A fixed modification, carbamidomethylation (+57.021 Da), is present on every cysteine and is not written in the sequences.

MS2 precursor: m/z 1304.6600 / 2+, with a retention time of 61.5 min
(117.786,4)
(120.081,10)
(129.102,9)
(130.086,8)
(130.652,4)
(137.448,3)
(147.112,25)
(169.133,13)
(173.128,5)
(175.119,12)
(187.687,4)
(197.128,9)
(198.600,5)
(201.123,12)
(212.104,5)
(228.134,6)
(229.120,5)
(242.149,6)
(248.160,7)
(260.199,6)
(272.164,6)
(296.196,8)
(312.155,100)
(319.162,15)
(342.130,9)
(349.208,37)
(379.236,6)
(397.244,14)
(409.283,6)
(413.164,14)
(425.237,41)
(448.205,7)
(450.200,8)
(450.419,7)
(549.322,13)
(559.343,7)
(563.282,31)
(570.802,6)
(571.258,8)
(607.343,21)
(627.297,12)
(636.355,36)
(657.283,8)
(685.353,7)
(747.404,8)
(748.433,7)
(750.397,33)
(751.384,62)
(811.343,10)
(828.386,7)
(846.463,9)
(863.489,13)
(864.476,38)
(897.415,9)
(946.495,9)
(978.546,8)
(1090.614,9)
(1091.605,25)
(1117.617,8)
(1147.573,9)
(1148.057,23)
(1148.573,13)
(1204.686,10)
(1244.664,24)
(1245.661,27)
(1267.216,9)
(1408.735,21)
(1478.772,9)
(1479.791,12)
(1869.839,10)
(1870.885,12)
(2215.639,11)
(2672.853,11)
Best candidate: ISIPVDISDSDMMLNIIN(+0.98)SSITTK
Est. probability: 75%
Close rivals: ISIPVDISDSDMMLN(+0.98)IINSSITTK - 25%
From protein: T-complex protein 1 subunit gamma (CCT3, P49368); Location: 140-163
Matched peaks under the best match:
- 147.112: y1
- 248.160: y2
- 349.208: y3
- 549.322: y5
- 636.355: y6
- 751.384: y7
- 864.476: y8
- 1091.605: y10
- 1204.686: y11
- 1870.885: y17
- 1148.057: y21++
- 201.123: b2
- 129.102: y1-H2O
- 130.086: y1-NH3
- 846.463: y8-H2O
- 296.196: b3-H2O
- 607.343: b6-H2O
- 173.128: a2
- 312.155: int PVD
- 397.244: int SIPV
- 425.237: int IPVD
- 627.297: int PVDISD

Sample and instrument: This one is from Homo sapiens. Cleavage enzyme: trypsin. The method of fragmentation was HCD.